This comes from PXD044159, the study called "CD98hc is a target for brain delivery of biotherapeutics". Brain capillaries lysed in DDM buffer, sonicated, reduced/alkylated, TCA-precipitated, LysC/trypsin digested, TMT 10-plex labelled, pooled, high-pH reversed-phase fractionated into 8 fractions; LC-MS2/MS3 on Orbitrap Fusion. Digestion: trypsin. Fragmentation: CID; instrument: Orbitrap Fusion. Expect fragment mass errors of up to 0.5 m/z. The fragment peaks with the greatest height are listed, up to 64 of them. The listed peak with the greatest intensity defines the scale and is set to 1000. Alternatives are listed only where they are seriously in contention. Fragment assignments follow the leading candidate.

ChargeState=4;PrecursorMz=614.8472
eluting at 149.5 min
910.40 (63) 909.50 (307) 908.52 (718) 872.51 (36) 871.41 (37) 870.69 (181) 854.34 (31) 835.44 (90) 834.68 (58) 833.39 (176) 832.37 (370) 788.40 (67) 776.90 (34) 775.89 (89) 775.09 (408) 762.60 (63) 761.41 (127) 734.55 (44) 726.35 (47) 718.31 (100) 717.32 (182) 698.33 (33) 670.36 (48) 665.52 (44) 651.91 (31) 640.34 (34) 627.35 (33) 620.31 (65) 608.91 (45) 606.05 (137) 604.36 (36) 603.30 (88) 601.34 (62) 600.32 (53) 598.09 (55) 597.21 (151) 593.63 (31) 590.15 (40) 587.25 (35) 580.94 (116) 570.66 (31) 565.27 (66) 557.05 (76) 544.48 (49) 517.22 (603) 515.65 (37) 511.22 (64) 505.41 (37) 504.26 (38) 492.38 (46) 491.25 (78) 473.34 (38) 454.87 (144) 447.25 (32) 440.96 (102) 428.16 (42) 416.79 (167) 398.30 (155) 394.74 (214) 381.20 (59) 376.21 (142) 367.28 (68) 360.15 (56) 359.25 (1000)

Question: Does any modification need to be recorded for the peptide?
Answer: Yes, it has a TMT 6/10/11-plex tag on the N-terminus and a TMT 6/10/11-plex tag on K18.

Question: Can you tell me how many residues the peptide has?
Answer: 18 amino acid residues.

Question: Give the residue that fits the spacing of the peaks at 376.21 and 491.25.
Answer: Gap: 115.04 | Match: aspartate (D) | Residue mass: 115.03

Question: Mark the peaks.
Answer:
376.21	y1
491.25	y2
620.31	y3
717.32	y4
788.40	y5
394.74	y5(2+)
775.09	y12(2+)
601.34	b3
698.33	b4
398.30	b5(2+)
908.52	b6
454.87	b6(2+)
835.44	b13(2+)
870.69	b14(2+)
603.30	y3-NH3
359.25	y4(2+) or y1-NH3
604.36	y3-NH3 isotope
718.31	y4 isotope
909.50	b6 isotope

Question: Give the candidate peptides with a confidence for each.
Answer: [+229.1629]-IEEPPIPPLEQPVAPEDK[+229.1629]
Reliability: 99%

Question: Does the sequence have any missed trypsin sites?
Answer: No, none.

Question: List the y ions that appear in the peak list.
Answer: y1, y2, y3, y4, y5 and y12.